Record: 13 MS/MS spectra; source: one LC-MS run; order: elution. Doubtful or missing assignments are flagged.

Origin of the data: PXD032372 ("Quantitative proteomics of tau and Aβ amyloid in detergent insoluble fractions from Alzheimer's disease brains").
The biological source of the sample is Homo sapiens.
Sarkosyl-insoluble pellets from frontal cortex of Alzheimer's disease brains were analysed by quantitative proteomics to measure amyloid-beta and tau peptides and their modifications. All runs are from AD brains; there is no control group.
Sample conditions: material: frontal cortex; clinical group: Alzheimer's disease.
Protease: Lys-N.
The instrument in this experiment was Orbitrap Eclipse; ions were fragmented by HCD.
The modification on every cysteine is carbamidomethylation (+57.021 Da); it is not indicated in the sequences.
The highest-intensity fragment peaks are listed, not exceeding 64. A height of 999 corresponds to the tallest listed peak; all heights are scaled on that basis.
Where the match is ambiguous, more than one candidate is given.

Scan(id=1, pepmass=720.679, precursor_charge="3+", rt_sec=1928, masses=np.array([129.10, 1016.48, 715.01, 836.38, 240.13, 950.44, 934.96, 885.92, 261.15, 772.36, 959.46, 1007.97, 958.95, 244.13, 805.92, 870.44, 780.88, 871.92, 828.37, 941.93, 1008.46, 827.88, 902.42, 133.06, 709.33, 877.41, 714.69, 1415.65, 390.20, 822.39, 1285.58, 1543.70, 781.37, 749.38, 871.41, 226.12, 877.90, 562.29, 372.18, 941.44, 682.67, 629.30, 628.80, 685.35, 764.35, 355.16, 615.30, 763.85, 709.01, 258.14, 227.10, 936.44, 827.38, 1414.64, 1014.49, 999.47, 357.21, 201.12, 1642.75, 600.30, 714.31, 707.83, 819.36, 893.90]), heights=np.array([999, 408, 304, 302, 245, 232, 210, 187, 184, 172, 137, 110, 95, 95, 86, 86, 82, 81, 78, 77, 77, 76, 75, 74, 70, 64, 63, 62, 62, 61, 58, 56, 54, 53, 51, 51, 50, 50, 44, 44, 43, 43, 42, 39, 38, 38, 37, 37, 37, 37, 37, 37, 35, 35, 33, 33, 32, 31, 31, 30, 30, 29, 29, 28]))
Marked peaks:
133.06	y1
261.15	y2
390.20	y3
902.42	y14++
958.95	y15++
244.13	b2
357.21	b3
615.30	b5
707.83	b11++
1543.70	b12
772.36	b12++
836.38	b13++
885.92	b14++
950.44	b15++
1014.49	b16++
372.18	y3-H2O
893.90	y14-NH3++
226.12	b2-H2O
227.10	b2-NH3
763.85	b12-NH3++
827.38	b13-H2O++
827.88	b13-NH3++
877.41	b14-NH3++
941.44	b15-H2O++
941.93	b15-NH3++
715.01	parent-NH3+++
240.13	internal-EK-H2O
258.14	internal-EK
764.35	b12-NH3++ M+1
959.46	y15++ M+1
ID: KDLEEWNQRQSEQVEKN 99%
Elemental formula: C90H142N28O34
Theoretical neutral mass: 2159.0243 Da
Explained intensity: 47%
From protein: Clathrin light chain B (CLTB, P09497)
Protein's organism: Homo sapiens

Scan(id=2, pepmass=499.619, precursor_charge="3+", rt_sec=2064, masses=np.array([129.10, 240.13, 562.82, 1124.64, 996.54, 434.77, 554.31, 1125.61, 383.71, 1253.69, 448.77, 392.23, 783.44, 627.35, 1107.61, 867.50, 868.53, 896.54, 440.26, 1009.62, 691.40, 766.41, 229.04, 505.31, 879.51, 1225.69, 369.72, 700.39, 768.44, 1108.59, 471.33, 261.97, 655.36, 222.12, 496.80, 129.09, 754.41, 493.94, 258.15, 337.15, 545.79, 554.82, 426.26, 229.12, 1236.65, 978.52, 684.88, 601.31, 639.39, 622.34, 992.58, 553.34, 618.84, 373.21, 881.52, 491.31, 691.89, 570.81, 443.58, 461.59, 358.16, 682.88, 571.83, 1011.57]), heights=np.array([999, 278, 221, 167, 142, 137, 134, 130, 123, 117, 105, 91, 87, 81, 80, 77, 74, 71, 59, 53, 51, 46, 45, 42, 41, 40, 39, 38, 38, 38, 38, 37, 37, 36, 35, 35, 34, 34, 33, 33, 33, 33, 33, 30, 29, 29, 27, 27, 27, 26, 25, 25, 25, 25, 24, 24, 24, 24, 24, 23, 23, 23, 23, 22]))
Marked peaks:
373.21	y3
601.31	y5
684.88	y11++
258.15	b2
783.44	b6
392.23	b6++
896.54	b7
448.77	b7++
1009.62	b8
505.31	b8++
1124.64	b9
562.82	b9++
1253.69	b10
627.35	b10++
691.40	b11++
1108.59	y9-H2O
554.82	y9-H2O++
240.13	b2-H2O
766.41	b6-NH3
383.71	b6-NH3++
879.51	b7-NH3
440.26	b7-NH3++
992.58	b8-NH3
496.80	b8-NH3++
1107.61	b9-NH3
554.31	b9-NH3++
1236.65	b10-NH3
618.84	b10-NH3++
682.88	b11-NH3++
868.53	a7
1225.69	a10
493.94	parent-NH3+++
229.12	internal-LD
ID: KEIRQQILDEKP 99%
Elemental formula: C65H113N19O21
Theoretical neutral mass: 1495.8358 Da
Explained intensity: 51%
From protein: 1-phosphatidylinositol 4,5-bisphosphate phosphodiesterase beta-1 (PLCB1, Q9NQ66)
Protein's organism: Homo sapiens

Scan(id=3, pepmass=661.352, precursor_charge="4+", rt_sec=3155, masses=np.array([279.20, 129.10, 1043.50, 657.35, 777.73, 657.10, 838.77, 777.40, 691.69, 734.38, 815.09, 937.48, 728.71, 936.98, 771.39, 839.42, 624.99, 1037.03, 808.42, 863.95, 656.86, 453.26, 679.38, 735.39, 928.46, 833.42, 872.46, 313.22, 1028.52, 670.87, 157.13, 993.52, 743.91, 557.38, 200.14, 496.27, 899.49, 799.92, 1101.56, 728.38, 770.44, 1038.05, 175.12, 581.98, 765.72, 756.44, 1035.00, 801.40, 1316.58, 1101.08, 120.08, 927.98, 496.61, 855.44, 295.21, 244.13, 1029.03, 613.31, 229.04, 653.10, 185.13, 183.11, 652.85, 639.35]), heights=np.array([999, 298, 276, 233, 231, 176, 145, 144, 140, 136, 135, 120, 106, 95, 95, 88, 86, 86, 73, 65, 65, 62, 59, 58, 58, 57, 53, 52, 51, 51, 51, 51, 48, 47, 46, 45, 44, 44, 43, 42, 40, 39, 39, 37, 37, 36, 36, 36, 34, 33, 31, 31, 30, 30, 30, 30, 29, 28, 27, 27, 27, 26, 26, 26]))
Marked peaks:
175.12	y1
557.38	y4
279.20	y4++
679.38	y12++
453.26	y12+++
743.91	y13++
496.27	y13+++
808.42	y14++
872.46	y15++
581.98	y15+++
936.98	y16++
624.99	y16+++
993.52	y17++
1037.03	y18++
691.69	y18+++
1101.08	y19++
734.38	y19+++
777.40	y20+++
815.09	y21+++
838.77	y22+++
200.14	b2
313.22	b3
657.35	b6
770.44	b7
899.49	b8
728.38	b13++
1043.50	b19++
670.87	y12-NH3++
735.39	y13-NH3++
799.92	y14-NH3++
863.95	y15-NH3++
927.98	y16-H2O++
928.46	y16-NH3++
1028.52	y18-NH3++
183.11	b2-NH3
295.21	b3-H2O
639.35	b6-H2O
1035.00	b19-NH3++
656.86	parent-H2O++++
657.10	parent-NH3++++
157.13	internal-AI-CO
185.13	internal-AI
777.73	y20+++ M+1
937.48	y16++ M+1
ID: KAIEQSIEQEEGLNRSSADLRIR 99%
Elemental formula: C109H188N36O40
Theoretical neutral mass: 2641.3784 Da
Explained intensity: 80%
From protein: Syntaxin-1B (STX1B, P61266)
Protein's organism: Homo sapiens

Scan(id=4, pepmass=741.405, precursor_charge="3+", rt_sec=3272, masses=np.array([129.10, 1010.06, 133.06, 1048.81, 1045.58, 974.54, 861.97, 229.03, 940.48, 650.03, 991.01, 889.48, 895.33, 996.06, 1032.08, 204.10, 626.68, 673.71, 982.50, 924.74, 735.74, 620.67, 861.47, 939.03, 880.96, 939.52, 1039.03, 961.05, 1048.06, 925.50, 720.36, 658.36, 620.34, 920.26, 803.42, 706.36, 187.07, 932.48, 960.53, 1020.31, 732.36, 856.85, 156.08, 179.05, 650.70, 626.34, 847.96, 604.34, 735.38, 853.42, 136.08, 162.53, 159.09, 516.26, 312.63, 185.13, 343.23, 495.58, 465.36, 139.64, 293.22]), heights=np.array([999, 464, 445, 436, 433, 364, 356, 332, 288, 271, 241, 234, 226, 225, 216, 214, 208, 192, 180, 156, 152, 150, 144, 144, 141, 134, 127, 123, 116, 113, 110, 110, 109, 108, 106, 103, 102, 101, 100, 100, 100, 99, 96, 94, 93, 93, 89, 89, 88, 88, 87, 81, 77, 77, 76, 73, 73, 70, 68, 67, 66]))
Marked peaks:
133.06	y1
204.10	y2
735.38	y14++
940.48	y18++
991.01	y19++
343.23	b3
889.48	b16++
939.03	b17++
974.54	b18++
1010.06	b19++
1045.58	b20++
187.07	y2-NH3
982.50	y19-NH3++
1039.03	y20-NH3++
880.96	b16-NH3++
735.74	parent-NH3+++
ID: KLTPQGQRDLDRIAGQVAAAN 90%
Elemental formula: C93H160N32O31
Theoretical neutral mass: 2221.1927 Da
Explained intensity: 35%
From protein: Small ribosomal subunit protein eS19 (RPS19, P39019)
Protein's organism: Homo sapiens

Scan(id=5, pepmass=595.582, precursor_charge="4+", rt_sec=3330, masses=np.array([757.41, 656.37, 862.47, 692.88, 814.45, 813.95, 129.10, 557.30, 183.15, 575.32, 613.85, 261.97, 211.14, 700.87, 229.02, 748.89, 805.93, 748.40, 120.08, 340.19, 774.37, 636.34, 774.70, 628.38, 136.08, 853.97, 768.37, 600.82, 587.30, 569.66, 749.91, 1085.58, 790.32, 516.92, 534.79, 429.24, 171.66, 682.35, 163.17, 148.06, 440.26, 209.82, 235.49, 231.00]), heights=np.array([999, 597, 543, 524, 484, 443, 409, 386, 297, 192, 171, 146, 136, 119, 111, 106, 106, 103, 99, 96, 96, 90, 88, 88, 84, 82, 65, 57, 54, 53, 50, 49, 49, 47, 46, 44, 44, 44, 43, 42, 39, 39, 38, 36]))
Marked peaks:
613.85	y10++
692.88	y12++
757.41	y13++
813.95	y14++
862.47	y15++
575.32	y15+++
429.24	b5
557.30	b7
656.37	b8
748.40	y13-H2O++
748.89	y13-NH3++
853.97	y15-NH3++
628.38	a8
183.15	internal-PL-CO
211.14	internal-PL
814.45	y14++ M+1
ID: KAASAAGVPLEASGEQVRLQRQI 90%
Elemental formula: C101H175N33O33
Theoretical neutral mass: 2378.3030 Da
Explained intensity: 70%
From protein: Centrosomal protein of 170 kDa protein B (CEP170B, Q9Y4F5)
Protein's organism: Homo sapiens

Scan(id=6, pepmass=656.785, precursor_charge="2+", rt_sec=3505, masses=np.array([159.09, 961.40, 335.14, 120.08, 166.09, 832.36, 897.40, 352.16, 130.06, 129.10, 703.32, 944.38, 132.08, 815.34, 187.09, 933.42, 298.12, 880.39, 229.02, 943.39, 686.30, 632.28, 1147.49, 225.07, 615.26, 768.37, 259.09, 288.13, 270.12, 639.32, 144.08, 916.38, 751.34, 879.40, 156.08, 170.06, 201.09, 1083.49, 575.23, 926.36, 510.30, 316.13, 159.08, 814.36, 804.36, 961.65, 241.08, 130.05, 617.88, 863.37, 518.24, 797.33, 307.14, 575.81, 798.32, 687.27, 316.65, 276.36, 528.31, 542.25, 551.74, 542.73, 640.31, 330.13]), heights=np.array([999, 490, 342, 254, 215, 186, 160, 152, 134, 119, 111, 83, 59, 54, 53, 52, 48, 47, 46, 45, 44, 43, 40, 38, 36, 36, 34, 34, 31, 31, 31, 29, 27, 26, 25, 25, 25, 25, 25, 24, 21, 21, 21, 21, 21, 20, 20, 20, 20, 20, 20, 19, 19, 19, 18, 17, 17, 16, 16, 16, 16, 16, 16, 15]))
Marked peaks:
166.09	y1
352.16	y2
518.24	b4
632.28	b5
316.65	b5++
703.32	b6
832.36	b7
961.40	b8
1147.49	b9
615.26	b5-NH3
639.32	b6-CH4SO
686.30	b6-NH3
768.37	b7-CH4SO
815.34	b7-NH3
897.40	b8-CH4SO
943.39	b8-H2O
944.38	b8-NH3
1083.49	b9-CH4SO
804.36	a7
201.09	internal-AE
241.08	internal-EE-H2O
259.09	internal-EE
288.13	internal-EW-CO
298.12	internal-EW-H2O
316.13	internal-EW
120.08	Imm-F
159.09	Imm-W
ID: KNM[Oxidation]QNAEEWF 99%
Elemental formula: C57H81N15O19S
Theoretical neutral mass: 1311.5554 Da
Explained intensity: 69%
From protein: Neurofilament light polypeptide (NEFL, P07196)
Protein's organism: Homo sapiens

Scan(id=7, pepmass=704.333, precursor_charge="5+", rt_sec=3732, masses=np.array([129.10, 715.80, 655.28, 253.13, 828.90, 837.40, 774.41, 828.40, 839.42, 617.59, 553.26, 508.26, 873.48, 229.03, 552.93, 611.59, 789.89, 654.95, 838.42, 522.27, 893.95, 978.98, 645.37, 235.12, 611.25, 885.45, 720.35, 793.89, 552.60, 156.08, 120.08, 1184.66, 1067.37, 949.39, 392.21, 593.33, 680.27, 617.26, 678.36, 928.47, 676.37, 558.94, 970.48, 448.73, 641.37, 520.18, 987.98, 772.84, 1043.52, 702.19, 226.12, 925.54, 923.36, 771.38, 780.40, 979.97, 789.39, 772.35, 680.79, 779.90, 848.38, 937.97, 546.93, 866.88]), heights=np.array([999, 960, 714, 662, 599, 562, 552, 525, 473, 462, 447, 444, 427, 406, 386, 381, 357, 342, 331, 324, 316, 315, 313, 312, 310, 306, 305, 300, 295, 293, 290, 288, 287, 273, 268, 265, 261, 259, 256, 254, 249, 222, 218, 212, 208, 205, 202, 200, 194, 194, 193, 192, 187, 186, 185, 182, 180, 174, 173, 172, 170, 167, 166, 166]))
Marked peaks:
156.08	y1
253.13	y2
508.26	y5
949.39	y9
715.80	y14++
772.35	y15++
720.35	b12++
793.89	b13++
837.40	b14++
893.95	b15++
987.98	b17++
235.12	y2-H2O
828.40	b14-H2O++
828.90	b14-NH3++
928.47	b16-H2O++
978.98	b17-H2O++
120.08	Imm-F
ID: KFRTPSELHNDNFSLSTIAEGSHPNDDPSAPH 90%
Elemental formula: C151H225N45O53
Theoretical neutral mass: 3516.6294 Da
Explained intensity: 33%

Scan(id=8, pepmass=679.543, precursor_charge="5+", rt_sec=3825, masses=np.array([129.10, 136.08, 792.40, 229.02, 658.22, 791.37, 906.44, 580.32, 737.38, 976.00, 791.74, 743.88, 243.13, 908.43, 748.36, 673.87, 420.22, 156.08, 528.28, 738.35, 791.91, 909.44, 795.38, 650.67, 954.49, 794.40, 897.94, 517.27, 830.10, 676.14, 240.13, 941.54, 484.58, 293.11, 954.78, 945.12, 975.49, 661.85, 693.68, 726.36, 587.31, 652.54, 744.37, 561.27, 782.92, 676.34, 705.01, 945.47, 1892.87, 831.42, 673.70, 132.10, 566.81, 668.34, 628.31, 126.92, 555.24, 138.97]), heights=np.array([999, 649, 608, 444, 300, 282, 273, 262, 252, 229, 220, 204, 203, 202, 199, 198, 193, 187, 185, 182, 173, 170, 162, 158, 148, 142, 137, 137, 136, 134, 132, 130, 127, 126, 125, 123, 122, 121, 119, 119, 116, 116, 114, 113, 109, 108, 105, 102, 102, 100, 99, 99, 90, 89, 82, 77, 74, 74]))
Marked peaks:
132.10	y1
561.27	y4
737.38	y19+++
791.74	y20+++
420.22	b3
517.27	b4
794.40	b6
908.43	b7
791.91	b12++
528.28	b12+++
906.44	b15++
243.13	y2-H2O
782.92	y13-H2O++
975.49	y17-H2O++
976.00	y17-NH3++
240.13	b2-NH3
897.94	b15-NH3++
676.14	parent-NH3^5
136.08	Imm-Y
676.34	parent-NH3^5 M+1
ID: KQYPYNNLYLERGGDPSKEPERVVHYEI 90%
Elemental formula: C153H229N41O47
Theoretical neutral mass: 3392.6790 Da
Explained intensity: 35%
From protein: NADH dehydrogenase [ubiquinone] 1 beta subcomplex subunit 8, mitochondrial (NDUFB8, O95169)
Protein's organism: Homo sapiens

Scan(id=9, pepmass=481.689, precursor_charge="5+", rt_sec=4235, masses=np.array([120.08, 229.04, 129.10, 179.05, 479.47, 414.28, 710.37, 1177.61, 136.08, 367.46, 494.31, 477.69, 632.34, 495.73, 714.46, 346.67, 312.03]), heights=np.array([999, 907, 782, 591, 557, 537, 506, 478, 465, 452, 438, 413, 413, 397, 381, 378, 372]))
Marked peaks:
714.46	y6
414.28	y7++
129.10	b2++
120.08	Imm-F
136.08	Imm-Y
ID: KKDVRFIVLSNNYLQIRGIK 60%

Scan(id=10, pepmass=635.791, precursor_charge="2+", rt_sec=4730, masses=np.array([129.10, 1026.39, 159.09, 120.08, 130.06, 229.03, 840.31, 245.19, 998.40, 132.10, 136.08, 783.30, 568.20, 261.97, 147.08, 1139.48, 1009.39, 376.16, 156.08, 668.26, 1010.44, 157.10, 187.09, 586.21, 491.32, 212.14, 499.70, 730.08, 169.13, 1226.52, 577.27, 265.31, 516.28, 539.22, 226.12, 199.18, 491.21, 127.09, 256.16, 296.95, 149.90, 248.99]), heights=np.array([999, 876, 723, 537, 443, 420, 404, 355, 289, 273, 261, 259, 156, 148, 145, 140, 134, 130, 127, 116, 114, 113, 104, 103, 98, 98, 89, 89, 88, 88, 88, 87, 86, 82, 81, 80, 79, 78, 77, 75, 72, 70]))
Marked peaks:
132.10	y1
245.19	y2
376.16	b3
539.22	b4
783.30	b6
840.31	b7
1026.39	b8
1139.48	b9
998.40	a8
136.08	Imm-Y
159.09	Imm-W
ID: KSCYEDGWLI 99%
Elemental formula: C57H83N13O18S
Theoretical neutral mass: 1269.5700 Da
Explained intensity: 43%
From protein: Glycine cleavage system H protein, mitochondrial (GCSH, P23434)
Protein's organism: Homo sapiens

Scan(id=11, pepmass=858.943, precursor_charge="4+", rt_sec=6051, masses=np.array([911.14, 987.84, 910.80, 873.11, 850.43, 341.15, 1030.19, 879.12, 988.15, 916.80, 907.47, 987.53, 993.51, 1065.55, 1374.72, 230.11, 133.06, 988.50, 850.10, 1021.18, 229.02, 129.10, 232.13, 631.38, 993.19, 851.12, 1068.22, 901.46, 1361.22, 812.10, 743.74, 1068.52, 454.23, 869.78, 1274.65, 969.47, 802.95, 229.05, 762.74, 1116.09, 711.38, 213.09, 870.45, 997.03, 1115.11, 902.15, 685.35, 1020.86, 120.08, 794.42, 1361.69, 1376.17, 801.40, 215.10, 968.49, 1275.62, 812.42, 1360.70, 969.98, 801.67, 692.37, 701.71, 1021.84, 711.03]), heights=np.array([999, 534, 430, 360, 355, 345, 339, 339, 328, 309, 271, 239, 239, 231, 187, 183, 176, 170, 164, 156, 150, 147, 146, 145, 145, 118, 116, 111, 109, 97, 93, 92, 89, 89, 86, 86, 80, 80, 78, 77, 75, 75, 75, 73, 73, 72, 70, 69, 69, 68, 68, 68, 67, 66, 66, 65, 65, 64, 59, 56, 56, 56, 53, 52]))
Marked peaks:
133.06	y1
232.13	y2
685.35	y6
711.38	b13++
997.03	b19++
1065.55	b20++
1115.11	b21++
743.74	b21+++
762.74	b22+++
1274.65	b24++
850.10	b24+++
879.12	b25+++
1374.72	b26++
916.80	b26+++
1030.19	b29+++
215.10	y2-NH3
1361.69	y25-H2O++
988.50	b19-NH3++
341.15	internal-PDQ
120.08	Imm-F
850.43	b24+++ M+1
ID: [Acetyl]-AVAVGRPSNEELRNLSLSGHVGFDSLPDQLVN 90%
Elemental formula: C148H238N44O50
Theoretical neutral mass: 3431.7433 Da
Explained intensity: 35%
From protein: Septin-11 (SEPTIN11, Q9NVA2)
Protein's organism: Homo sapiens

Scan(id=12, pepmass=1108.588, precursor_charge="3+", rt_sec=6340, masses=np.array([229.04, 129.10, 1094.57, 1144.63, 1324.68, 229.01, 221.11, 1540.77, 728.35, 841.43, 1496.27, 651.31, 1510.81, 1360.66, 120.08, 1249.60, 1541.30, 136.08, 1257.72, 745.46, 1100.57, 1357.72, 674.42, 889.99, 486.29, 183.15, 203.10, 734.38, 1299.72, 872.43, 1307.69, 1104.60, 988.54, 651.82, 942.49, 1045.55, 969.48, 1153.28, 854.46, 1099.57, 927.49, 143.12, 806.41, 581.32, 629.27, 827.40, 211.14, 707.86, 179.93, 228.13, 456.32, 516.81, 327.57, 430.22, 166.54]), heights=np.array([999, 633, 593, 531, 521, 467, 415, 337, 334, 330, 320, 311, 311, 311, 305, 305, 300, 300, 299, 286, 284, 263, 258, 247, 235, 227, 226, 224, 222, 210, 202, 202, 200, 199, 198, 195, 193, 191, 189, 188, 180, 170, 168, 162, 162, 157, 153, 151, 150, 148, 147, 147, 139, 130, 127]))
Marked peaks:
221.11	y2
1094.57	y10
1324.68	y12
674.42	b6
745.46	b7
988.54	b9
1144.63	b11
1257.72	b12
1307.69	b24++
203.10	y2-H2O
806.41	b15-H2O++
942.49	b18-NH3++
228.13	internal-GGL
120.08	Imm-F
136.08	Imm-Y
ID: KFLTALAQDGVINEEALSVTELDRVYGGLTT 90%
Elemental formula: C147H239N37O50
Theoretical neutral mass: 3322.7297 Da
Explained intensity: 31%
From protein: Programmed cell death 6-interacting protein (PDCD6IP, Q8WUM4)
Protein's organism: Homo sapiens

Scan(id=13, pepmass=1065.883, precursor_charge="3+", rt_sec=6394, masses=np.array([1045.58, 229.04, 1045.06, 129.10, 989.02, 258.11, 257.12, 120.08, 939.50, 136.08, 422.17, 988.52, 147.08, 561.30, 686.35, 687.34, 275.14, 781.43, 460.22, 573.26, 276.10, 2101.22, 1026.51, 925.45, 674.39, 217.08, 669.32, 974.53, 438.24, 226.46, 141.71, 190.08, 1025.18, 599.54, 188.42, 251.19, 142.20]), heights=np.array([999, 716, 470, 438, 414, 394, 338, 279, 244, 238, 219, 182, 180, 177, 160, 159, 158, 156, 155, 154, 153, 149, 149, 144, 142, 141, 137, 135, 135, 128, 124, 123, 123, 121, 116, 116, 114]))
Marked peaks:
147.08	y1
275.14	y2
422.17	y3
561.30	b5
674.39	b6
988.52	b18++
1045.06	b19++
257.12	y2-H2O
258.11	y2-NH3
573.26	internal-PVFDN
686.35	internal-PVFDNL
120.08	Imm-F
136.08	Imm-Y
989.02	b18++ M+1
ID: KFDGILGMAYPRISVNNVLPVFDNLM[Oxidation]QQ 90%
Elemental formula: C144H227N37O41S2
Theoretical neutral mass: 3194.6257 Da
Explained intensity: 41%
From protein: Cathepsin D (CTSD, P07339)
Protein's organism: Homo sapiens